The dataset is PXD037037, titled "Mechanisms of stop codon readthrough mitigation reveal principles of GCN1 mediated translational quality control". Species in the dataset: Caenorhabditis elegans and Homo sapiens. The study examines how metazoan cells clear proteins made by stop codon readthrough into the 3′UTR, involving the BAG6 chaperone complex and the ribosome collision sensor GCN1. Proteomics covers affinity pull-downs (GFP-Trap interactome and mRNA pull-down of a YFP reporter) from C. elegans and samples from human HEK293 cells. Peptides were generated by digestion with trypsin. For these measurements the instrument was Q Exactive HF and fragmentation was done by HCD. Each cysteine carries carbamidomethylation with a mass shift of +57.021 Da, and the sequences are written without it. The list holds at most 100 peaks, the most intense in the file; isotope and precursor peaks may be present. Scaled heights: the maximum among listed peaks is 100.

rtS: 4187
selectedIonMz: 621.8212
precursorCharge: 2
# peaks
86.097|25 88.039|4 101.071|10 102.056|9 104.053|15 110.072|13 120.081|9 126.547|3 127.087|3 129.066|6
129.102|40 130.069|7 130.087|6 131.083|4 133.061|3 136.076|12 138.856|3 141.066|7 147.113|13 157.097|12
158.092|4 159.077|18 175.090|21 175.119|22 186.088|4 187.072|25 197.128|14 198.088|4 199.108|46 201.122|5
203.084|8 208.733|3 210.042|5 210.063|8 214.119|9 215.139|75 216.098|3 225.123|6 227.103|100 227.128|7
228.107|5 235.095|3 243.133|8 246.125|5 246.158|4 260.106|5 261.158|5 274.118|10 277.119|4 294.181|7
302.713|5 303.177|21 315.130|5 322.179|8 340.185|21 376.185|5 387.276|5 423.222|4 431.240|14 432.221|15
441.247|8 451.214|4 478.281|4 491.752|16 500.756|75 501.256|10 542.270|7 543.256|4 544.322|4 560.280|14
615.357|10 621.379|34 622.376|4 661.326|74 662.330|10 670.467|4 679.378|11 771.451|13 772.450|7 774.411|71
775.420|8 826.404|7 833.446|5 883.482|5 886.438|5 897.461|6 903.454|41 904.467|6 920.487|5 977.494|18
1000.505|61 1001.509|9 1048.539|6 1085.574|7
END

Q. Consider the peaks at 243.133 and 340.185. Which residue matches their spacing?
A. Observed 97.052, residue mass 97.053, matched to proline (P).

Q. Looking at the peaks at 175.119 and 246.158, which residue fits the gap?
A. Delta = 71.039; match: alanine (A) (residue mass 71.037).

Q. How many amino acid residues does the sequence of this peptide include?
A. The peptide is 11 residues long.

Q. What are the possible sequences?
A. ELPEITQEGAR, 99%

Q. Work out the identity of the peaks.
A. 86.097 immonium L/I, 101.071 immonium Q, 102.056 a1, 129.066 internal GA, 158.092 y1-17, 159.077 internal EG-28, 175.119 y1, 187.072 internal EG, 199.108 internal PE-28, 215.139 a2, 225.123 b2-18, 227.103 internal PE, 228.107 internal PE iso1, 243.133 b2, 246.158 y2, 303.177 y3, 315.130 internal QEG, 322.179 b3-18, 340.185 b3, 432.221 y4, 451.214 b4-18, 491.752 y9-18^2+, 500.756 y9^2+, 501.256 y9^2+ iso1, 542.270 y5-18, 543.256 y5-17, 560.280 y5, 661.326 y6, 662.330 y6 iso1, 774.411 y7, 775.420 y7 iso1, 903.454 y8, 1000.505 y9, 1001.509 y9 iso1
Likely also present: GVGEQGVALHFK (2+, m/z 621.34): 147.113 y1, 157.097 b2, 214.119 b3, 294.181 y2, 431.240 y3, 544.322 y4, 771.451 y7, 1085.574 y10